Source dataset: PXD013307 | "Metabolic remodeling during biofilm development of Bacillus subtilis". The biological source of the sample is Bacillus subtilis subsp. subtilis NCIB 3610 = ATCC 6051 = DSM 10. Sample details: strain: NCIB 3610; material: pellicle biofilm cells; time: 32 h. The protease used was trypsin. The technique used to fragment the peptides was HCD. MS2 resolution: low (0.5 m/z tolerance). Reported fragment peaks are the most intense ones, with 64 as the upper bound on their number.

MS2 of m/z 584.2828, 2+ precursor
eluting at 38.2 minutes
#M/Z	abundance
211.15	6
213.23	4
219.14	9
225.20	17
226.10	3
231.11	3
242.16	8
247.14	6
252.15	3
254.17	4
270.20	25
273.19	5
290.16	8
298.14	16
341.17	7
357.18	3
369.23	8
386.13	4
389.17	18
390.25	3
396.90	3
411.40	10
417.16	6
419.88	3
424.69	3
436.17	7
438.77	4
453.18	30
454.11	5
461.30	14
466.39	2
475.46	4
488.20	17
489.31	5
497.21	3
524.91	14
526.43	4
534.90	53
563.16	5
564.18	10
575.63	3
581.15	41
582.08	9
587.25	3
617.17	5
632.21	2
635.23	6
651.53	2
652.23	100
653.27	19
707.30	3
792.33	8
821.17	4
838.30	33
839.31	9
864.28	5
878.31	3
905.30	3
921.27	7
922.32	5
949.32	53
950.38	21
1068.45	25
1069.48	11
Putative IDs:
1) VFT[Dehydrated]WAQYDR 0.90
Mass error: +0.1 ppm
Intensity explained: 57%
Cleavages seen: 7 of 8
Protein match: Isocitrate dehydrogenase [NADP] (icd, P39126)
Protein's organism: Bacillus subtilis
Precursor neutral mass: 1166.551 Da
What each peak is:
a2	219.14
b2	247.14
y2	290.16
y3-NH3	436.17
y3	453.18
y3 iso1	454.11
y7 2+	461.30
a4	488.20
y8 2+	534.90
y4-H2O	563.16
y4-NH3	564.18
y4	581.15
y4 iso1	582.08
b5	587.25
y5-NH3	635.23
y5	652.23
y5 iso1	653.27
y6	838.30
y6 iso1	839.31
b7	878.31
y8	1068.45
y8 iso1	1069.48